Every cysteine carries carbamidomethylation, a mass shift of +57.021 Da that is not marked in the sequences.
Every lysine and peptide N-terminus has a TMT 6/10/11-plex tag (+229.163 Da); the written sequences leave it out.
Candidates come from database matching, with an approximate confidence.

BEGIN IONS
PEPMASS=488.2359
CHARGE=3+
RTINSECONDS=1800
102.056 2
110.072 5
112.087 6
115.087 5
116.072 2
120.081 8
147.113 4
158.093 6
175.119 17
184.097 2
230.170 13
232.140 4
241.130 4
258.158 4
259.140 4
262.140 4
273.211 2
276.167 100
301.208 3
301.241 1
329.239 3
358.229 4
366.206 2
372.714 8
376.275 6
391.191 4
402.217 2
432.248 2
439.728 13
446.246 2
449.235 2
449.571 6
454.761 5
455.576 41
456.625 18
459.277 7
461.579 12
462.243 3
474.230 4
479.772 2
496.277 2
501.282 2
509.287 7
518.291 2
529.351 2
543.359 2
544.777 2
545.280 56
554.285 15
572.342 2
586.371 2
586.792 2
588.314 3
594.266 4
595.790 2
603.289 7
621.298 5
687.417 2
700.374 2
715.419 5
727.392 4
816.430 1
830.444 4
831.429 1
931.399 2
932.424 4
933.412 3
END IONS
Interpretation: AGETRFT(ph)DTR
Certainty: very high
Next best: none
Modified residues: phosphorylation on T7
Error: +2.9 ppm
Share of listed intensity explained: 65%
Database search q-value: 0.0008
Assignments:
* 102.056 = imm. E
* 112.087 = imm. R-NH3
* 120.081 = imm. F
* 158.093 = y1-NH3
* 175.119 = y1
* 230.170 = intact tag
* 258.158 = y2-H2O
* 259.140 = y2-NH3
* 273.211 = a1
* 276.167 = y2
* 301.208 = b1
* 358.229 = b2
* 372.714 = b5++
* 391.191 = y3
* 439.728 = y7-H3PO4++
* 446.246 = b6++
* 455.576 = p-H3PO4+++
* 459.277 = a3
* 474.230 = y4-H3PO4
* 545.280 = b8-H3PO4++
* 588.314 = b4
* 594.266 = b8++
* 621.298 = y5-H3PO4
* 727.392 = b5-NH3

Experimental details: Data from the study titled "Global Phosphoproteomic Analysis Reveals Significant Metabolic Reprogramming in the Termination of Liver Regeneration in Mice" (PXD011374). Species sampled: Mus musculus. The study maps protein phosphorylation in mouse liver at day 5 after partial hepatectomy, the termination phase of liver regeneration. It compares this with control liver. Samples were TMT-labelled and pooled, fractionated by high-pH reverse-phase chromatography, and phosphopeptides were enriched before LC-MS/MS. Sample details: material: liver; extract: phosphopeptides (IMAC enrichment). The protease here was trypsin. Instrument and fragmentation method: Q Exactive Plus, HCD.